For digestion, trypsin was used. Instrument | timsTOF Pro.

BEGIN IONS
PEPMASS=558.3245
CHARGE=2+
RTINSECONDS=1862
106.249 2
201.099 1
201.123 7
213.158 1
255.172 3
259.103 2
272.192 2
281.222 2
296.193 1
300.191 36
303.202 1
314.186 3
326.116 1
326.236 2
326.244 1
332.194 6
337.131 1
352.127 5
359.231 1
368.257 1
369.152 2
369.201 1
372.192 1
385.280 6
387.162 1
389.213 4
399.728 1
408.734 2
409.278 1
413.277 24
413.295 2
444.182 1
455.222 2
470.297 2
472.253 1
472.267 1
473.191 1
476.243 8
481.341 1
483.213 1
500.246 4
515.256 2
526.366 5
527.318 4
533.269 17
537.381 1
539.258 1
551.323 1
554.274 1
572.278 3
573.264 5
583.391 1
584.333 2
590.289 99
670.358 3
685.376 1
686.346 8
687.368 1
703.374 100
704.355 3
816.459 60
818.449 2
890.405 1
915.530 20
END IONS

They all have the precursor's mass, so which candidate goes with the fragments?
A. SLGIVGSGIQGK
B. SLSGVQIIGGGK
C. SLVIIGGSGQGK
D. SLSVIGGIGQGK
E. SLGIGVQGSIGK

Answer: C (SLVIIGGSGQGK). b and y ions that find a matching peak: 5 for A, 3 for B, 14 for C, 4 for D and 3 for E.

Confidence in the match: firm
Matched peaks: 332.194 -> y3+ | 389.213 -> y4+ | 476.243 -> y5+ | 533.269 -> y6+ | 590.289 -> y7+ | 703.374 -> y8+ | 816.459 -> y9+ | 408.734 -> y9++ | 915.530 -> y10+ | 201.123 -> b2+ | 300.191 -> b3+ | 413.277 -> b4+ | 526.366 -> b5+ | 583.391 -> b6+ | 372.192 -> y4-NH3+ | 515.256 -> y6-H2O+ | 572.278 -> y7-H2O+ | 573.264 -> y7-NH3+ | 686.346 -> y8-NH3+ | 399.728 -> y9-H2O++ | 385.280 -> a4+ | 213.158 -> internal-LV | 259.103 -> internal-GGSG | 326.244 -> internal-LVI